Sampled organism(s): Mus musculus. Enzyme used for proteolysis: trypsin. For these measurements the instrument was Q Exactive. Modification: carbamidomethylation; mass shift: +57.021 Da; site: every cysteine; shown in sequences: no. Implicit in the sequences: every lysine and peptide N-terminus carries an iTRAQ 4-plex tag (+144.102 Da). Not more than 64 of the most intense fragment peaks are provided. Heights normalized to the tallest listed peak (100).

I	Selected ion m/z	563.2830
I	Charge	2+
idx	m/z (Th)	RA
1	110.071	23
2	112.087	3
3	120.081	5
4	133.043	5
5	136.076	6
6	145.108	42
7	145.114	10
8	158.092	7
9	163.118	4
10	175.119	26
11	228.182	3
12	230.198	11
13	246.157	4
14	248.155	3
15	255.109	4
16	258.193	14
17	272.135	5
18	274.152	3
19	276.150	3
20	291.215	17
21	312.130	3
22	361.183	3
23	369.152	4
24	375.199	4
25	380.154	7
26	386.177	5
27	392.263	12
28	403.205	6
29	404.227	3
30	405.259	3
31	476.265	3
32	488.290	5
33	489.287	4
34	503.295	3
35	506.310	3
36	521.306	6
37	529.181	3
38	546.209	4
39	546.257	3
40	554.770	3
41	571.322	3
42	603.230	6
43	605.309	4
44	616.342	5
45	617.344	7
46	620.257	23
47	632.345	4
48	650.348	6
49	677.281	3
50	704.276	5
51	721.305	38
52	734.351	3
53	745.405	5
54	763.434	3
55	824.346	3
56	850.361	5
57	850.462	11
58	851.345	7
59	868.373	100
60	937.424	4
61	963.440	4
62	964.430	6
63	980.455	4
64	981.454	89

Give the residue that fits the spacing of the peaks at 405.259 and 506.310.
Observed difference: 101.051. Matching residue: threonine (T). Residue mass: 101.048.

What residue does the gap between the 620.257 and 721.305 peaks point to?
Gap 101.048: threonine (T), residue mass 101.048.

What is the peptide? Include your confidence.
1) IFTGCGGNR - almost certain, 99%

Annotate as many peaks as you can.
112.087  imm. R-NH3
120.081  imm. F
133.043  imm. C(cam)
145.108  tag ion
158.092  y1-NH3
175.119  y1
230.198  a1
258.193  b1
272.135  y2-NH3
386.177  y4-NH3
403.205  y4
405.259  b2
506.310  b3
546.209  y5-NH3
554.770  parent-NH3++
603.230  y6-NH3
620.257  y6
704.276  y7-NH3
721.305  y7
850.361  y8-H2O
851.345  y8-NH3
868.373  y8

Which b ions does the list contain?
b1, b2 and b3.